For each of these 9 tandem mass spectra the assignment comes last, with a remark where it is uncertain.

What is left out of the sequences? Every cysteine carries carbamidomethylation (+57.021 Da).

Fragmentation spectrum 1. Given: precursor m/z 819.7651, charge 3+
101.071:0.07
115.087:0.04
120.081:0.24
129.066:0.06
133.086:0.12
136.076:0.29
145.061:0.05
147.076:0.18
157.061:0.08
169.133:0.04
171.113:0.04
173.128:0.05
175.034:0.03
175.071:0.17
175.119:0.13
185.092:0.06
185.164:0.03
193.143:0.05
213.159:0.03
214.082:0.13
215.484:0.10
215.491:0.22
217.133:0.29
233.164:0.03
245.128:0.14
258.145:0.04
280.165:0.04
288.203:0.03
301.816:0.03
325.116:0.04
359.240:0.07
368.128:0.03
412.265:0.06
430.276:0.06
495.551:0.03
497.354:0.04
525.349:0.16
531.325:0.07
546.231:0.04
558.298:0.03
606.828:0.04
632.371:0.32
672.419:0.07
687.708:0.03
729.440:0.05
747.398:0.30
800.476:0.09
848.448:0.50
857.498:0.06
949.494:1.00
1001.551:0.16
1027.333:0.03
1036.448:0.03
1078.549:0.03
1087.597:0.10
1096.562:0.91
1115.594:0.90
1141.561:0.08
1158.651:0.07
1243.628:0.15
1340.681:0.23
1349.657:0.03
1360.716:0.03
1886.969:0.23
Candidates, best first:
1) GRVVIFGAGSGNPFFTTDTTAALR via the M+2 peak 0.99
Calculated monoisotopic mass: 2454.2656 Da
Bond coverage: 19 of 23
Peak identities:
- int GA-CO, 101.071
- immonium F, 120.081
- int GA, 129.066
- int GS, 145.061
- y1, 175.119
- int VI-CO, 185.164
- int VI, 213.159
- int PF-CO, 217.133
- int PF, 245.128
- y2, 288.203
- y3, 359.240
- b4, 412.265
- y4, 430.276
- a5, 497.354
- b5, 525.349
- y5, 531.325
- b12++, 558.298
- b13++, 606.828
- y6, 632.371
- b6, 672.419
- b7, 729.440
- y7, 747.398
- b8, 800.476
- y8, 848.448
- b9, 857.498
- y9, 949.494
- b11, 1001.551
- y10-H2O, 1078.549
- a12, 1087.597
- y10, 1096.562
- b12, 1115.594
- y11, 1243.628
- y12, 1340.681

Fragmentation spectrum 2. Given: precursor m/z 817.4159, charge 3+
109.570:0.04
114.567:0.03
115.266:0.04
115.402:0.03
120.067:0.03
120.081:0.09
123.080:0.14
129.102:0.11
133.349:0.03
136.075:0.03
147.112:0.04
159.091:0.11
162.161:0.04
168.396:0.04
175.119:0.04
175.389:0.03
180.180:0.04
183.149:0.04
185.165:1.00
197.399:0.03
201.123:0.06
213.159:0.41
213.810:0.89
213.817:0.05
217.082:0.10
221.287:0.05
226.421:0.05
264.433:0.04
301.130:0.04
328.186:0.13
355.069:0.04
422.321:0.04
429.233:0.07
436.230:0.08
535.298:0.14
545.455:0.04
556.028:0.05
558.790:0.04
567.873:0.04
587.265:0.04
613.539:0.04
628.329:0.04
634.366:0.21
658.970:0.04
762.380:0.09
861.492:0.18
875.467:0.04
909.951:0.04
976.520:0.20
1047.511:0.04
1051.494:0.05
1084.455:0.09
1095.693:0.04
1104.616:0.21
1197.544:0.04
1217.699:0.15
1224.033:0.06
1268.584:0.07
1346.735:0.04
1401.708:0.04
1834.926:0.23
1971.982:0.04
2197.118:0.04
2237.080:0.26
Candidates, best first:
1) VIDTWNGTSEELKDQVVVNFR via the M+1 peak 0.98
Calculated monoisotopic mass: 2448.2285 Da
Bond coverage: 13 of 20
Peak identities:
- immonium F, 120.081
- immonium W, 159.091
- y1, 175.119
- a2, 185.165
- b2, 213.159
- int DT, 217.082
- int WN, 301.130
- b3, 328.186
- b4, 429.233
- y3, 436.230
- y4, 535.298
- y5, 634.366
- y7, 861.492
- y8, 976.520
- y9, 1104.616
- y10, 1217.699
- y11, 1346.735
- y16, 1834.926
- y19, 2237.080

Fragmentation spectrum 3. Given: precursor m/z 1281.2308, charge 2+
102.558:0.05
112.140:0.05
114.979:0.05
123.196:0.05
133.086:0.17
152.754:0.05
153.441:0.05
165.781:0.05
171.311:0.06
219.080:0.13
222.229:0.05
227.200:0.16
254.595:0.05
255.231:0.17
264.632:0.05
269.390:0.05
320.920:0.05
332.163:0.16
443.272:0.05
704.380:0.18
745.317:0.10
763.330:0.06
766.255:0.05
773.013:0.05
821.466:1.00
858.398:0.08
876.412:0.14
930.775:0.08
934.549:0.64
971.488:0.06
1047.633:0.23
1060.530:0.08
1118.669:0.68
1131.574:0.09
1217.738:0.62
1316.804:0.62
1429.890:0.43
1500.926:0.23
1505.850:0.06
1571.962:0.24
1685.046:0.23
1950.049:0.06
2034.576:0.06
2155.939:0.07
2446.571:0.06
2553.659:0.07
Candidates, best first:
1) M(ox)ALSDTQILAALVVALLPAFLAFR via the M+1 peak 0.99
Calculated monoisotopic mass: 2559.4499 Da
Bond coverage: 13 of 23
Peak identities:
- b2, 219.080
- b3, 332.163
- b7-H2O, 745.317
- b7, 763.330
- y7, 821.466
- b8-H2O, 858.398
- b8, 876.412
- y8, 934.549
- b9-H2O, 971.488
- y9, 1047.633
- b10, 1060.530
- y10, 1118.669
- b11, 1131.574
- y11, 1217.738
- y12, 1316.804
- y13, 1429.890
- y14, 1500.926
- y15, 1571.962
- y16, 1685.046

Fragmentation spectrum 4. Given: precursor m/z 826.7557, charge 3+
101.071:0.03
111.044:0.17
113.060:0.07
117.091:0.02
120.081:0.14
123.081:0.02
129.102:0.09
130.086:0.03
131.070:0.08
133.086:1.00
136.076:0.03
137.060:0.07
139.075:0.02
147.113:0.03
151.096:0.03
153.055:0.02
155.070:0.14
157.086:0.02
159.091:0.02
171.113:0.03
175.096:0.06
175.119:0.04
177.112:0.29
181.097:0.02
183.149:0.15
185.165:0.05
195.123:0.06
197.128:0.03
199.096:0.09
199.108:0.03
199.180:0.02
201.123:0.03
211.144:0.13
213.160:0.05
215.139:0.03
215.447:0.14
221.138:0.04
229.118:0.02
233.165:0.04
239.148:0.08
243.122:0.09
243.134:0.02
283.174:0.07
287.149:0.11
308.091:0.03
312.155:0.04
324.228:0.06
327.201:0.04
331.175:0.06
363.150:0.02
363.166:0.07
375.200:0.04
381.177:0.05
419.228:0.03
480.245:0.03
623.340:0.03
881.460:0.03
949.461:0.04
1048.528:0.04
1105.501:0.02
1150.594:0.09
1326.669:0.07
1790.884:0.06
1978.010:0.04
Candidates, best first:
1) LESGKGELGIFIQGNDDVFPWR via the M+1 peak 0.35
2) LDRPYEGM(ox)NISEVRGLTEVRK 0.05
The fragments do not clearly separate these candidates.
Peak identities (best match):
- immonium Q, 101.071
- immonium F, 120.081
- immonium W, 159.091
- y1, 175.119
- a2, 215.139
- b2, 243.134
- b3-H2O, 312.155
- y9, 1105.501

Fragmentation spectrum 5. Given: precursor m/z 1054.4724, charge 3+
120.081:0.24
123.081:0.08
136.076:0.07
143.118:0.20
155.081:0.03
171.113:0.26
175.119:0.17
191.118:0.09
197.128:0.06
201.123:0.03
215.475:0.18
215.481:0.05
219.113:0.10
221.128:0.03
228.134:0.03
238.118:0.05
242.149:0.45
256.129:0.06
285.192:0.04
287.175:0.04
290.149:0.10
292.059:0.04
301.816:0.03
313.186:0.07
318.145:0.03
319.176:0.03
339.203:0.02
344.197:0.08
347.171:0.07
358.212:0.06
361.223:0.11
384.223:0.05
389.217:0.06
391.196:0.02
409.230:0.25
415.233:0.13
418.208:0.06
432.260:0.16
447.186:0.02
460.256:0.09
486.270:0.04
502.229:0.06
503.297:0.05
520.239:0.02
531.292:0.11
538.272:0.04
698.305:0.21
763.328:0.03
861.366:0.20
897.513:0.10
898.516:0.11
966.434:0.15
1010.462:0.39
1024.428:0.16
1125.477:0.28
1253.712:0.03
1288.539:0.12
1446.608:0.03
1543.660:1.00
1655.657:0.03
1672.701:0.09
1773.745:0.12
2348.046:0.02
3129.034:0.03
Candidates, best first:
1) GLAFAAGESFTSTFTEPGTYTYYCEPHR via the M+1 peak 0.99
Calculated monoisotopic mass: 3159.3920 Da
Bond coverage: 17 of 27
Peak identities:
- immonium F, 120.081
- immonium Y, 136.076
- a2, 143.118
- int PG, 155.081
- b2, 171.113
- y1, 175.119
- int AF-CO, 191.118
- int AF, 219.113
- int PGT-H2O, 238.118
- b3, 242.149
- int PGT, 256.129
- int AFA, 290.149
- int FAAG, 347.171
- a4, 361.223
- b4, 389.217
- y3, 409.230
- a5, 432.260
- b5, 460.256
- a6, 503.297
- int PGTYT, 520.239
- b6, 531.292
- y4, 538.272
- y5, 698.305
- y12-H2O++, 763.328
- y6, 861.366
- y7, 1024.428
- y8, 1125.477
- y9, 1288.539
- y11, 1446.608
- y12, 1543.660
- y13, 1672.701
- y14, 1773.745

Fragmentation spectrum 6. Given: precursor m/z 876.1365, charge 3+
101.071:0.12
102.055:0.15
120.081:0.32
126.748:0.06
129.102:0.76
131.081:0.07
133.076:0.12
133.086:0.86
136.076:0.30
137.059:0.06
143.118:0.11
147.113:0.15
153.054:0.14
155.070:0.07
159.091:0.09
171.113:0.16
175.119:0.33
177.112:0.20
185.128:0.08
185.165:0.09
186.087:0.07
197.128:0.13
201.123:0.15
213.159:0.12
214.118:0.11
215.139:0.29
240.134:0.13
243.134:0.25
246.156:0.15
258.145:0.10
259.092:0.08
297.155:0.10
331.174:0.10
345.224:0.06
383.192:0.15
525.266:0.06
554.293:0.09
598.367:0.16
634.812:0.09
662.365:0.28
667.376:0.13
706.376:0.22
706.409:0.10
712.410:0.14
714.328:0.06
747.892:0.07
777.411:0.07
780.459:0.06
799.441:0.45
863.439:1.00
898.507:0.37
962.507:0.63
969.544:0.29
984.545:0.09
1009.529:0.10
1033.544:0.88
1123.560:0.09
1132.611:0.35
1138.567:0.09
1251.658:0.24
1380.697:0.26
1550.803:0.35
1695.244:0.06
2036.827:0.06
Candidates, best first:
1) IEKPQAIDNLEEIVAVSNGIM(ox)VAR via the M+1 peak 0.99
Calculated monoisotopic mass: 2624.3844 Da
Bond coverage: 14 of 23
Peak identities:
- immonium Q, 101.071
- immonium E, 102.055
- y1, 175.119
- b3-H2O++, 177.112
- a2, 215.139
- int AVS-H2O, 240.134
- b2, 243.134
- y2, 246.156
- int AVS, 258.145
- int PQA, 297.155
- y3, 345.224
- int PQAID, 525.266
- y6-CH4SO, 598.367
- y6, 662.365
- b6, 667.376
- y7-CH4SO, 712.410
- b7, 780.459
- y8-CH4SO, 799.441
- y8, 863.439
- y9-CH4SO, 898.507
- y9, 962.507
- y10-CH4SO, 969.544
- b9, 1009.529
- y10, 1033.544
- y11, 1132.611
- b11, 1251.658
- b12, 1380.697

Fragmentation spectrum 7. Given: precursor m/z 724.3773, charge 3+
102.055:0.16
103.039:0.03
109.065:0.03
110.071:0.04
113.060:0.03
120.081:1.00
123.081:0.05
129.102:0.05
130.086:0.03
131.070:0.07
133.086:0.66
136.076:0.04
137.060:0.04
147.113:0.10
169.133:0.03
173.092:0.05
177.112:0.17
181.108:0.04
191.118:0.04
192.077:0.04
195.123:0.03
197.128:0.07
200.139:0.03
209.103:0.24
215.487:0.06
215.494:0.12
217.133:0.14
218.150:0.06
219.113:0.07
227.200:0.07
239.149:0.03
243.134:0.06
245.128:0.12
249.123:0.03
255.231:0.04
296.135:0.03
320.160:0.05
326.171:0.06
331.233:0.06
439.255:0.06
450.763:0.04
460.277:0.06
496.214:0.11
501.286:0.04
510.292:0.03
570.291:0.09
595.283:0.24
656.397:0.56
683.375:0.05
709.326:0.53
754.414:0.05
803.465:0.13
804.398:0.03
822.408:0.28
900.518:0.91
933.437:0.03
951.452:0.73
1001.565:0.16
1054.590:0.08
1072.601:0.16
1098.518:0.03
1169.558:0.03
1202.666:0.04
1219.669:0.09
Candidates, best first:
1) AHSEAVNLEFATPFPVELAK via the M+1 peak 0.99
Calculated monoisotopic mass: 2169.1106 Da
Bond coverage: 16 of 19
Peak identities:
- immonium E, 102.055
- immonium H, 110.071
- immonium F, 120.081
- y1-H2O, 129.102
- y1-NH3, 130.086
- y1, 147.113
- int PV-CO, 169.133
- int AT, 173.092
- a2, 181.108
- int FA-CO, 191.118
- int PV, 197.128
- y2-H2O, 200.139
- b2, 209.103
- int PF-CO, 217.133
- y2, 218.150
- int FA, 219.113
- int LE, 243.134
- int PF, 245.128
- b3, 296.135
- int FAT, 320.160
- int PVE, 326.171
- y3, 331.233
- int PVEL, 439.255
- y8++, 450.763
- y4, 460.277
- b5, 496.214
- y9++, 501.286
- int PVELA, 510.292
- int PFPVE, 570.291
- b6, 595.283
- y6, 656.397
- int PFPVEL, 683.375
- b7, 709.326
- y7, 803.465
- b8-H2O, 804.398
- b8, 822.408
- y8, 900.518
- b9-H2O, 933.437
- b9, 951.452
- y9, 1001.565
- y10-H2O, 1054.590
- y10, 1072.601
- b10, 1098.518
- b11, 1169.558
- y11, 1219.669

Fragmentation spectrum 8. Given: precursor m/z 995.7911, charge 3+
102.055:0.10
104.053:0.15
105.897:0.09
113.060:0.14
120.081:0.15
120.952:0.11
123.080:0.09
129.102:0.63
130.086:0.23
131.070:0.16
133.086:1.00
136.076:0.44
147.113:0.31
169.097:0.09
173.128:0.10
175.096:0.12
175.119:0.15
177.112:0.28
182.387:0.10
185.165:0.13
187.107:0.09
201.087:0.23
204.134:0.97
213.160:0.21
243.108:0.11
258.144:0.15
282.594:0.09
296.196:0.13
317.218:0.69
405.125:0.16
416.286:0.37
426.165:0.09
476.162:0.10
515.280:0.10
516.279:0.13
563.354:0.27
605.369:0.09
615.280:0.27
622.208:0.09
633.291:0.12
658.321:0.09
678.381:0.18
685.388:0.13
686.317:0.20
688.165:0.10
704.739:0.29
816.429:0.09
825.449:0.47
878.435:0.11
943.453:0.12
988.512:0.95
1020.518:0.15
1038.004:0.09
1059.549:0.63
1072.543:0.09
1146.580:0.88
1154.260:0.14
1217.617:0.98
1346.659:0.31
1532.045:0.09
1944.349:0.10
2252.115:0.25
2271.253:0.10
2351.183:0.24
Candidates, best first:
1) EM(ox)KEVASGLMSSDDAAEASAYFDFVIGK via the M+1 peak 0.90
Calculated monoisotopic mass: 2983.3467 Da
Bond coverage: 13 of 27
Peak identities:
- a1, 102.055
- immonium M, 104.053
- immonium F, 120.081
- y1-H2O, 129.102
- y1-NH3, 130.086
- immonium Y, 136.076
- y1, 147.113
- int VI-CO, 185.165
- y2-NH3, 187.107
- int AE, 201.087
- y2, 204.134
- int VI, 213.160
- int KE, 258.144
- y3, 317.218
- int SSDD, 405.125
- y4, 416.286
- int YFD, 426.165
- y5, 563.354
- b5-H2O, 615.280
- b5, 633.291
- y6, 678.381
- b6-H2O, 686.317
- y7, 825.449
- b9-H2O, 943.453
- y8, 988.512
- y9, 1059.549
- y10, 1146.580
- y11, 1217.617
- y12, 1346.659

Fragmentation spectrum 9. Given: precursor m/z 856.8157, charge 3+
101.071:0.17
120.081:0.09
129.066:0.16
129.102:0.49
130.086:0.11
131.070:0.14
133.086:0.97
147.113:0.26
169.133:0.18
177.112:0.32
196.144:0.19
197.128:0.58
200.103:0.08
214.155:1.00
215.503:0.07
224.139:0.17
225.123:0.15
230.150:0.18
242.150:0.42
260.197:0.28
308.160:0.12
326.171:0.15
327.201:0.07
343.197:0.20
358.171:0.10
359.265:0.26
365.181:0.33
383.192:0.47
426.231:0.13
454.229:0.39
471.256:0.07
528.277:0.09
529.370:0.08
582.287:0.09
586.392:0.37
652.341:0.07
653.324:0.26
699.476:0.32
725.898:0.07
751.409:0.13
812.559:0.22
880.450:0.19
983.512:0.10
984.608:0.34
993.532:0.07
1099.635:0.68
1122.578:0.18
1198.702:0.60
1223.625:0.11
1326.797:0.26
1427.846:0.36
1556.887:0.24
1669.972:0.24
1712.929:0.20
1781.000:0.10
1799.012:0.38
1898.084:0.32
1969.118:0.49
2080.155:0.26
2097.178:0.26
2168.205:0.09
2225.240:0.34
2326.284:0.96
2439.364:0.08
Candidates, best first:
1) QLTGAQAVELETKVDGDILGGIVIK via the M+1 peak 0.99
Calculated monoisotopic mass: 2566.4218 Da
Bond coverage: 22 of 24
Peak identities:
- a1, 101.071
- int GA, 129.066
- y1-H2O, 129.102
- y1-NH3, 130.086
- y1, 147.113
- int AQ, 200.103
- a2, 214.155
- b2-H2O, 224.139
- b2-NH3, 225.123
- int TK, 230.150
- b2, 242.150
- y2, 260.197
- b3-NH3, 326.171
- int GGIV, 327.201
- b3, 343.197
- int TGAQ, 358.171
- y3, 359.265
- b4-NH3, 383.192
- b5-NH3, 454.229
- b5, 471.256
- y5, 529.370
- b6-NH3, 582.287
- y6, 586.392
- b7-H2O, 652.341
- b7-NH3, 653.324
- y7, 699.476
- b14-H2O++, 725.898
- b8-H2O, 751.409
- y8, 812.559
- b9-H2O, 880.450
- y10, 984.608
- b10-H2O, 993.532
- y11, 1099.635
- b11-H2O, 1122.578
- y12, 1198.702
- b12-H2O, 1223.625
- y13, 1326.797
- y14, 1427.846
- y15, 1556.887
- y16, 1669.972
- y17-H2O, 1781.000
- y17, 1799.012
- y18, 1898.084
- y19, 1969.118
- y20-NH3, 2080.155
- y20, 2097.178
- y21, 2168.205
- y22, 2225.240
- y23, 2326.284
- y24, 2439.364

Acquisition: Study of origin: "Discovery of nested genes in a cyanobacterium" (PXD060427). The sample was obtained from Synechocystis sp. PCC 6803. Enzyme used for proteolysis: trypsin. The peptides were measured on Q Exactive HF. Fragments with a clear isotope pattern were recalculated as singly charged ions.